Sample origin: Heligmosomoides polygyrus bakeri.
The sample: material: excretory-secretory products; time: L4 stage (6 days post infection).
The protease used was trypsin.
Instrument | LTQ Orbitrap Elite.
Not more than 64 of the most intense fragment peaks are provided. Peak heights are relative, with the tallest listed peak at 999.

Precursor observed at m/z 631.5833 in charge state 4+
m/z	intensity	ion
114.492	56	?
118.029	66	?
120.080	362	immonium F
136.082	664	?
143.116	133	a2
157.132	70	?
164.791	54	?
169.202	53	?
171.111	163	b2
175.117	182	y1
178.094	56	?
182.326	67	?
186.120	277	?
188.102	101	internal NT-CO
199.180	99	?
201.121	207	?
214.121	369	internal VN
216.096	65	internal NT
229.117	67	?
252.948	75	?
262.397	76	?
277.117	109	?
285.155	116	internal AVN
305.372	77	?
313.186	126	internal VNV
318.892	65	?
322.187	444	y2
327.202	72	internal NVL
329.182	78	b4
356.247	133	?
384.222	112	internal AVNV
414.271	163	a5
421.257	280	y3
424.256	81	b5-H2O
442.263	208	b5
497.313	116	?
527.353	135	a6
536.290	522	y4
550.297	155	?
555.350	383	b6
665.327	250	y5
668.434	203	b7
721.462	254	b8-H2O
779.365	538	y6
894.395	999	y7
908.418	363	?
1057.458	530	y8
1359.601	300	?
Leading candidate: LGTGLLLAVNVLSNTYDNEDVFR, probability 0.99
Elemental formula: C112H179N29O37; Error: +1.0 ppm; Explained intensity: 68%; Backbone bonds with an ion: 13 of 22; Measured neutral mass: 2522.304 Da; Residues the ladder does not order: L1-G2, T3-G4, A8-T15